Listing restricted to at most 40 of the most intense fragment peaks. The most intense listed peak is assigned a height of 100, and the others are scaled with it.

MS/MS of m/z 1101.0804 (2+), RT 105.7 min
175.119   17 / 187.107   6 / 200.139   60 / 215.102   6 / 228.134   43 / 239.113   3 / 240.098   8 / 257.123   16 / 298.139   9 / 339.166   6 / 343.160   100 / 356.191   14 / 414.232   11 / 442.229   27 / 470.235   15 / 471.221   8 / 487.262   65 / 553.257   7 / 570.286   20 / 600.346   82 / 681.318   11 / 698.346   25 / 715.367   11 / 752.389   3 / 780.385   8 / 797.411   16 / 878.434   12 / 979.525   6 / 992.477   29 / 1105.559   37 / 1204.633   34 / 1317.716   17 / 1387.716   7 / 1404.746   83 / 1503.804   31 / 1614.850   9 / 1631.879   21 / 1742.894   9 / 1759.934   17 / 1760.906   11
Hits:
1. [Carbamidomethyl]-GIDVQQVSLVINYDLPTNR (uncertain)
Assigned peaks: y1 (175.119) | int VS (187.107) | a2 (200.139) | int DV (215.102) | b2 (228.134) | int QQ (257.123) | b3 (343.160) | int VQQ (356.191) | a4 (414.232) | b4 (442.229) | y4-NH3 (470.235) | int DVQQ (471.221) | y4 (487.262) | b5-NH3 (553.257) | b5 (570.286) | y5 (600.346) | b6-NH3 (681.318) | b6 (698.346) | y6 (715.367) | b7-NH3 (780.385) | b7 (797.411) | y7 (878.434) | b9-H2O (979.525) | y8 (992.477) | y9 (1105.559) | y10 (1204.633) | y11 (1317.716) | y12-NH3 (1387.716) | y12 (1404.746) | y13 (1503.804) | y14-NH3 (1614.850) | y14 (1631.879) | y15-NH3 (1742.894) | y15 (1759.934)

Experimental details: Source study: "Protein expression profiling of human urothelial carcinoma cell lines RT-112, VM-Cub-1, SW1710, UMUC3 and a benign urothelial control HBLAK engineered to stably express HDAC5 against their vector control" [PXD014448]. Sample origin: Homo sapiens. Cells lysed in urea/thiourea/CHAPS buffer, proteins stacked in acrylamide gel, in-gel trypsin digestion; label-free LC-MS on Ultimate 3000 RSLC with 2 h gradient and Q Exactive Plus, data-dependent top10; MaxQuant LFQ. Cleaved with trypsin. Ions fragmented via HCD.